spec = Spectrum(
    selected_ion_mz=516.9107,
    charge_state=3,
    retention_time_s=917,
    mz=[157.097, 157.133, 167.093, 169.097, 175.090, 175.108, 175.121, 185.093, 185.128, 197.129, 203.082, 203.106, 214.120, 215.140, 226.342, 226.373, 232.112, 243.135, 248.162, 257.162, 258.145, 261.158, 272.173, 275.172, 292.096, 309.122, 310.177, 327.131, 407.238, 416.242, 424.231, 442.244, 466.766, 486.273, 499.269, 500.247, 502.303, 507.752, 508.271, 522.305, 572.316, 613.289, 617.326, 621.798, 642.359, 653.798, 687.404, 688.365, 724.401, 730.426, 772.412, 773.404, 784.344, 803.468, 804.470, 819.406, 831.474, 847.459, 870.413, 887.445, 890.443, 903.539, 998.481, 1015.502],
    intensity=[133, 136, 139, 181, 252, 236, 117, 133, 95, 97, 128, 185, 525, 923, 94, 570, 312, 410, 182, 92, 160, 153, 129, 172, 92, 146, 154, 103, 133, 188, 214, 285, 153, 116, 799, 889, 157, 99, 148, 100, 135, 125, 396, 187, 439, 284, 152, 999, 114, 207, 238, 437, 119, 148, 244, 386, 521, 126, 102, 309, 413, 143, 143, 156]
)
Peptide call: LESGM(+15.99)QNMSIH(+57.02)TK [90%]
Monoisotopic mass: 1547.7072 Da; Share of listed intensity explained: 26%; Protein: Keratin, type II cytoskeletal 8 (KRT8, P05787); Position in protein: 402-414; Species: Homo sapiens; Measured neutral mass: 1547.710 Da; Order not shown by the fragments: L1-E2, S3-M5, S9-I10, T12-K13
Marked peaks:
* 215.140 = a2
* 642.359 = y5
* 773.404 = y6
* 243.135 = b2
* 887.445 = y7
* 442.244 = y3
* 653.798 = y11^2
* 424.231 = y3-H2O
* 621.798 = y11-CH4SO^2
* 248.162 = y2
* 1015.502 = y8
* 998.481 = y8-NH3
* 870.413 = y7-NH3
* 292.096 = int. SGM(+15.99)

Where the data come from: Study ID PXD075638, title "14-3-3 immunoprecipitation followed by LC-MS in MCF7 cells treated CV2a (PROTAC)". Sample from Homo sapiens. The peptides come from proteins digested with trypsin. Acquisition details: instrument Orbitrap Exploris 480, fragmentation HCD.